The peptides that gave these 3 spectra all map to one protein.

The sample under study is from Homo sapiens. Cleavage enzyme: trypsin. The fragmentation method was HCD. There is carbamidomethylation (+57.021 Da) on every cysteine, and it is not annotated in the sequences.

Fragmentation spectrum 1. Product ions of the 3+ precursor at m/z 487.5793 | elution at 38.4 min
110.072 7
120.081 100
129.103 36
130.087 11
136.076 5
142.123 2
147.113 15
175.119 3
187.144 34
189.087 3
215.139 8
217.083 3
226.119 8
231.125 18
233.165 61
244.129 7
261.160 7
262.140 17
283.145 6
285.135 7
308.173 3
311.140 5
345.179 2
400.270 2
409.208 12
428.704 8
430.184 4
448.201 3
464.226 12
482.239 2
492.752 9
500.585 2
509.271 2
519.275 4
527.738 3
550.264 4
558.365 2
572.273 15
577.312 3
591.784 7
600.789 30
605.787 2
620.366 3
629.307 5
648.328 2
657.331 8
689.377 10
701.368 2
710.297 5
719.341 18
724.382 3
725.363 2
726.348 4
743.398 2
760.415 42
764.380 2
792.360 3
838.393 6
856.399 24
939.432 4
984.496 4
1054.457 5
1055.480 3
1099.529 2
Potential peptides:
  FITDKHFYFN(deam)K (prob. 0.99)
Assignments: 110.072 -> immonium H | 120.081 -> immonium F | 129.103 -> y1-H2O | 130.087 -> y1-NH3 | 136.076 -> immonium Y | 147.113 -> y1 | 187.144 -> int. IT-CO | 189.087 -> int. TD-CO | 215.139 -> int. IT | 217.083 -> int. TD | 233.165 -> a2 | 244.129 -> y2-H2O | 261.160 -> b2 | 262.140 -> y2 | 283.145 -> int. FY-CO | 285.135 -> int. HF | 311.140 -> int. FY | 345.179 -> int. TDK | 409.208 -> y3 | 428.704 -> y6^2+ | 448.201 -> int. HFY | 482.239 -> int. TDKH | 492.752 -> y7^2+ | 550.264 -> y8^2+ | 572.273 -> y4 | 591.784 -> b9-NH3^2+ | 600.789 -> y9^2+ | 648.328 -> y10-H2O^2+ | 657.331 -> y10^2+ | 719.341 -> y5 | 724.382 -> b6-H2O | 725.363 -> b6-NH3 | 856.399 -> y6 | 984.496 -> y7 | 1099.529 -> y8

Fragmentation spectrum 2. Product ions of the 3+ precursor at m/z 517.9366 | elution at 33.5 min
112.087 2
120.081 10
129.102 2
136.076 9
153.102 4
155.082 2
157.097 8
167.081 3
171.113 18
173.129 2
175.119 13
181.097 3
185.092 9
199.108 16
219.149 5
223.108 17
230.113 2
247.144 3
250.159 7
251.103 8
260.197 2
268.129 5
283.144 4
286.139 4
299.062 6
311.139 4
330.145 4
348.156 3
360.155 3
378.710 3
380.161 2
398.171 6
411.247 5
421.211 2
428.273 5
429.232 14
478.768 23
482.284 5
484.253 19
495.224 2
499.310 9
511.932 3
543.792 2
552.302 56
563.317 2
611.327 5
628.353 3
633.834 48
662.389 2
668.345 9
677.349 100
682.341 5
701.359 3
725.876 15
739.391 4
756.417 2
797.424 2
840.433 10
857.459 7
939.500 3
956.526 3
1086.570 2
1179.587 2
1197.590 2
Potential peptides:
  TPSYFVTQEAPRR (prob. 0.99)
Assignments: 112.087 -> immonium R-NH3 | 120.081 -> immonium F | 136.076 -> immonium Y | 157.097 -> int. PS-CO | 167.081 -> int. PS-H2O | 171.113 -> a2 | 175.119 -> y1 | 181.097 -> b2-H2O | 185.092 -> int. PS | 199.108 -> b2 | 219.149 -> int. FV-CO | 223.108 -> int. SY-CO | 230.113 -> int. TQ | 247.144 -> int. FV | 250.159 -> y4^2+ | 251.103 -> int. SY | 268.129 -> b3-H2O | 283.144 -> int. YF-CO | 286.139 -> b3 | 311.139 -> int. YF | 330.145 -> int. PSY-H2O | 348.156 -> int. PSY | 378.710 -> y6^2+ | 380.161 -> int. SYF-H2O | 398.171 -> int. SYF | 411.247 -> y3-NH3 | 428.273 -> y3 | 429.232 -> y7^2+ | 478.768 -> y8^2+ | 482.284 -> y4-NH3 | 484.253 -> y12^3+ | 495.224 -> int. PSYF | 499.310 -> y4 | 511.932 -> parent-H2O^3+ | 543.792 -> y9-NH3^2+ | 552.302 -> y9^2+ | 611.327 -> y5-NH3 | 628.353 -> y5 | 633.834 -> y10^2+ | 668.345 -> y11-H2O^2+ | 677.349 -> y11^2+ | 725.876 -> y12^2+ | 739.391 -> y6-NH3 | 756.417 -> y6 | 840.433 -> y7-NH3 | 857.459 -> y7 | 939.500 -> y8-NH3 | 956.526 -> y8 | 1086.570 -> y9-NH3

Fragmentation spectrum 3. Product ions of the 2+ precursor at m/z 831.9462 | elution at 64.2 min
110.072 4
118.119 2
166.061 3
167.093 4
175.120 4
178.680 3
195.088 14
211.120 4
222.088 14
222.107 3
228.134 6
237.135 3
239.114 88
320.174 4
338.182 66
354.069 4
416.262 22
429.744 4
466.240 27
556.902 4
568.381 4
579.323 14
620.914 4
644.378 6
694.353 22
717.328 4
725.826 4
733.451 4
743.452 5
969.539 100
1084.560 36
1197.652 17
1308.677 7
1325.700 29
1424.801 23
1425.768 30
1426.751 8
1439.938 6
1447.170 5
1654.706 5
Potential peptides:
  THVQIDPEVIDQLR (prob. 0.99)
Assignments: 110.072 -> immonium H | 175.120 -> y1 | 211.120 -> a2 | 228.134 -> int. VQ | 237.135 -> int. HV | 239.114 -> b2 | 320.174 -> b3-H2O | 338.182 -> b3 | 416.262 -> y3 | 466.240 -> b4 | 579.323 -> b5 | 644.378 -> y5 | 694.353 -> b6 | 743.452 -> y6 | 969.539 -> y8 | 1084.560 -> y9 | 1197.652 -> y10 | 1308.677 -> y11-NH3 | 1325.700 -> y11 | 1424.801 -> y12

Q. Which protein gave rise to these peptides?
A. Heparan sulfate glucosamine 3-O-sulfotransferase 2 (HS3ST2, Q9Y278).

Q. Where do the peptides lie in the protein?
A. TPSYFVTQEAPRR (178-190), FITDKHFYFNK (297-307), THVQIDPEVIDQLR (333-346).

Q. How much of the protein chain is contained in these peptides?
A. Covered: 38 of 367 residues = 10%.